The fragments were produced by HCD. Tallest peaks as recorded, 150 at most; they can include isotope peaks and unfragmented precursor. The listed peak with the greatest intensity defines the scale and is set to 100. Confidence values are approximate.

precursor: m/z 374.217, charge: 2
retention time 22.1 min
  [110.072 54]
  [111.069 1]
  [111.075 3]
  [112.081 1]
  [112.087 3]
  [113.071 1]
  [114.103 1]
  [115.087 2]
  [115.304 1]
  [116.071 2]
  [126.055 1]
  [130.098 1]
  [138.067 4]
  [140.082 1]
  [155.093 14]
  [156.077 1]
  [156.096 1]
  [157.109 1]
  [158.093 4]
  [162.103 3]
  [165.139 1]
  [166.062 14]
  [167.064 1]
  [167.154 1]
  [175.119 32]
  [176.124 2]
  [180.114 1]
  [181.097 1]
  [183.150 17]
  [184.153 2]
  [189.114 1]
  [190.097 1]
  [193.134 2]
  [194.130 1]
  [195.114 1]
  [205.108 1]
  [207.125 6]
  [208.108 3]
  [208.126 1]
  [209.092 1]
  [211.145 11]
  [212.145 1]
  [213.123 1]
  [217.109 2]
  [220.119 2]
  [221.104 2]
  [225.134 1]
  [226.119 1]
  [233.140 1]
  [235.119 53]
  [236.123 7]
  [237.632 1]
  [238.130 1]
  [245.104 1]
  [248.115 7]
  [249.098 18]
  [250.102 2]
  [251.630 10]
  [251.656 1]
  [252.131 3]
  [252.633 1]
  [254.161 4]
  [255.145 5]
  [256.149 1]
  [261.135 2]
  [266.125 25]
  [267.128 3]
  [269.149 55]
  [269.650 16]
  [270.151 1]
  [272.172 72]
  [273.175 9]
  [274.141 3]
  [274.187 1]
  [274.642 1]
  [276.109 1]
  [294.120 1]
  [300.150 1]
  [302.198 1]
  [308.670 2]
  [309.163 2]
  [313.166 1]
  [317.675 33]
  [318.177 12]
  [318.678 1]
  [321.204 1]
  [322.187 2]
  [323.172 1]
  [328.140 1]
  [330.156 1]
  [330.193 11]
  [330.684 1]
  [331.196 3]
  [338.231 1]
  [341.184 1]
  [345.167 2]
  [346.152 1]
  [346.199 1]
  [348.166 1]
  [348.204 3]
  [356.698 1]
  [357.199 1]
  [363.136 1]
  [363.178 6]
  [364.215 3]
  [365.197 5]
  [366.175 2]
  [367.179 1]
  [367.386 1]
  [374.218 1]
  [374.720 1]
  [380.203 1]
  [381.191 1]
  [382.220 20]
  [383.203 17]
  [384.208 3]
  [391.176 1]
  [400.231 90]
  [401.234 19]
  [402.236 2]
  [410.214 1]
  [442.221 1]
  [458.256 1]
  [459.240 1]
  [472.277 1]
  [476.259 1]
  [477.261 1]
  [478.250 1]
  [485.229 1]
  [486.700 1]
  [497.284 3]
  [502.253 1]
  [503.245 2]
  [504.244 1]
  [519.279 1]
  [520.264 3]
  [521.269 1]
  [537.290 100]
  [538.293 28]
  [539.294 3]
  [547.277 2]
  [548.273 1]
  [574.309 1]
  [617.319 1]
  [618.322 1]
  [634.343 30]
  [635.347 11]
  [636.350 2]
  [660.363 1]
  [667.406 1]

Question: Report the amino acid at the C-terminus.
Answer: Arginine, i.e. R.

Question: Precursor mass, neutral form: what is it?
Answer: 746.419 Da, where the mass equals 2 times (m/z − 1.00728).

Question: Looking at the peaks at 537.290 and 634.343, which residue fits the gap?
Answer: A gap of 97.053 fits proline (P), residue mass 97.053.

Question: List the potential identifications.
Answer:
1. LPHQPR | secure, 99%

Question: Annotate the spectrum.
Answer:
ion	m/z
immonium H	110.072
immonium H M+1	111.075
immonium R-NH3	112.087
y1-H2O	157.109
y1-NH3	158.093
y1	175.119
y1 M+1	176.124
a2	183.150
a2 M+1	184.153
b2-H2O	193.134
PH-CO internal	207.125
PH-CO internal M+1	208.126
b2	211.145
QP internal	226.119
PH internal	235.119
PH internal M+1	236.123
HQ-CO internal	238.130
y2-H2O	254.161
y2-NH3	255.145
y2-NH3 M+1	256.149
HQ internal	266.125
HQ internal M+1	267.128
y4^2	269.149
y4^2 M+1	269.650
y4^2 M+2	270.151
y2	272.172
y2 M+1	273.175
y5-NH3^2	309.163
y5^2	317.675
y5^2 M+1	318.177
y5^2 M+2	318.678
b3-H2O	330.193
b3-H2O M+1	331.196
b3	348.204
PHQ internal	363.178
parent^2	374.218
parent^2 M+1	374.720
y3-H2O	382.220
y3-NH3	383.203
y3-NH3 M+1	384.208
y3	400.231
y3 M+1	401.234
y3 M+2	402.236
b4-H2O	458.256
b4-NH3	459.240
b4	476.259
y4-H2O	519.279
y4-NH3	520.264
y4-NH3 M+1	521.269
y4	537.290
y4 M+1	538.293
y4 M+2	539.294
y5-NH3	617.319
y5-NH3 M+1	618.322
y5	634.343
y5 M+1	635.347
y5 M+2	636.350

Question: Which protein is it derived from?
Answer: Na(+)/H(+) exchange regulatory cofactor NHE-RF3 (PDZK1, Q5T2W1), residues 237 to 242; number of other genes with the same peptide: 1.

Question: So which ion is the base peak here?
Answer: Ion y4 is the peak at m/z 537.290: the last 4 residues (HQPR), charge 1+.